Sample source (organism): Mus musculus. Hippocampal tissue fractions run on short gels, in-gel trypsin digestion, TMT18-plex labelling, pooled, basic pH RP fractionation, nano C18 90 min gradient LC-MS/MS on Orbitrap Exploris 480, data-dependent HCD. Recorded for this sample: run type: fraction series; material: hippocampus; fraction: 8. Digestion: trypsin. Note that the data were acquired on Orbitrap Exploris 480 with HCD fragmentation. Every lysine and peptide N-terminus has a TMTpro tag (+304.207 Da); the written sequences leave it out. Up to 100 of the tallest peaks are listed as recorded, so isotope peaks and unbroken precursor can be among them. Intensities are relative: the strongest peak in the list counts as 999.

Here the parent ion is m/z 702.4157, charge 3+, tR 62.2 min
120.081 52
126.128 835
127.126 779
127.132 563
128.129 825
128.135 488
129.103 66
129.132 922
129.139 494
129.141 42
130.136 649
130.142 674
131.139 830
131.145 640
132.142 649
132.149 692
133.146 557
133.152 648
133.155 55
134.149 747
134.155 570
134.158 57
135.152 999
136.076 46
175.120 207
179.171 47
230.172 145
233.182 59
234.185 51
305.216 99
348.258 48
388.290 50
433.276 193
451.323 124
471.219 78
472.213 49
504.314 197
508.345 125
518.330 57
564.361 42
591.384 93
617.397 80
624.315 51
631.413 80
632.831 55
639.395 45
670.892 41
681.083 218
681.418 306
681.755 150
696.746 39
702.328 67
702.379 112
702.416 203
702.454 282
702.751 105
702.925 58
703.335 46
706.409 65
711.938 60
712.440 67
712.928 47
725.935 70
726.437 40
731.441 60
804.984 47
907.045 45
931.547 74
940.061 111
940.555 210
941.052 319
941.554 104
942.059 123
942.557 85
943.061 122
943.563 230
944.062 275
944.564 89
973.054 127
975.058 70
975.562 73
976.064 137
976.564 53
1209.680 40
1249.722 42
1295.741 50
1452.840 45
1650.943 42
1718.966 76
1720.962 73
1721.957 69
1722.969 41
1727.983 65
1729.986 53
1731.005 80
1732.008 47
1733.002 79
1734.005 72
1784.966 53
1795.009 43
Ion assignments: 451.323 is y1, 508.345 is y2, 433.276 is b1, 504.314 is b2, 617.397 is b3, 731.441 is b5, 725.935 is b9++, 591.384 is y3-CH4SO, 706.409 is y4-CH4SO, 681.083 is precursor-CH4SO+++, 702.416 is precursor+++, 305.216 is tag ion, 126.128 is reporter ion, 127.126 is reporter ion, 127.132 is reporter ion, 128.129 is reporter ion, 128.135 is reporter ion, 129.132 is reporter ion, 129.139 is reporter ion, 129.141 is reporter ion, 130.136 is reporter ion, 130.142 is reporter ion, 131.139 is reporter ion, 131.145 is reporter ion, 132.142 is reporter ion, 132.149 is reporter ion, 133.146 is reporter ion, 133.152 is reporter ion, 133.155 is reporter ion, 134.149 is reporter ion, 134.155 is reporter ion, 134.158 is reporter ion, 135.152 is reporter ion, 681.418 is precursor-CH4SO+++ isotope, 681.755 is precursor-CH4SO+++ 2nd isotope, 702.751 is precursor+++ isotope, 726.437 is b9++ isotope
Ranked matches:
1) QALGGATKDM(ox)GK (90%)
Modifications: oxidation on M10
Monoisotopic mass: 2104.2132 Da
Precursor mass error: +5.7 ppm
Share of listed intensity explained: 74%
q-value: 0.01
Precursor neutral mass: 2104.225 Da
Stretches of unproven order: A6-D9